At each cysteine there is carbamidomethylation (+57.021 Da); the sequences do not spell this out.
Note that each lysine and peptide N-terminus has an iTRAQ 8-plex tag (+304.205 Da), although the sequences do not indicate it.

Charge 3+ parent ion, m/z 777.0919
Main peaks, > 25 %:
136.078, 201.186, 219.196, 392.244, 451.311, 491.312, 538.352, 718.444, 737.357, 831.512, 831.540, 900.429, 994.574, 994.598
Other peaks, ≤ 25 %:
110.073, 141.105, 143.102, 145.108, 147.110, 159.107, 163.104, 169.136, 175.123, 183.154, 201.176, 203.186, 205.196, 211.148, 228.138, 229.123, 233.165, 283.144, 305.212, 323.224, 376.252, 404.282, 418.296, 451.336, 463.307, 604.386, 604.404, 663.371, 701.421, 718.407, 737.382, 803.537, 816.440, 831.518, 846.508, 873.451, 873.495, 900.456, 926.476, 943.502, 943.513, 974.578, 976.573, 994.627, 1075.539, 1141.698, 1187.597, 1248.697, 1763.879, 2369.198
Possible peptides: {"SVLNLYFLDSGDYSK": "90%", "SVLNLYFIDSGDYSK": "10%"}
I/L variants: identical fragment masses.
Modified residues: only the fixed ones
Molecular formula: C93[13C]14H165N23[15N]2O32
Cleavages seen: 12 of 14
Annotated peaks, taking the likeliest candidate:
136.078	imm(Y)
305.212	tag ion
392.244	b1
451.311	y1
491.312	b2
538.352	y2
604.404	b3
701.421	y3
718.444	b4
816.440	y4
831.518	b5
873.451	y5
976.573	b6-18
994.598	b6
1075.539	y7

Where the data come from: The biological source of the sample is Arachis hypogaea. The sample: run type: fraction series; material: shell; extract: high-pH reversed-phase peptide fraction; itraq channels: mixed treatment conditions. The sample was digested using trypsin. Mass spectrometer: TripleTOF 5600.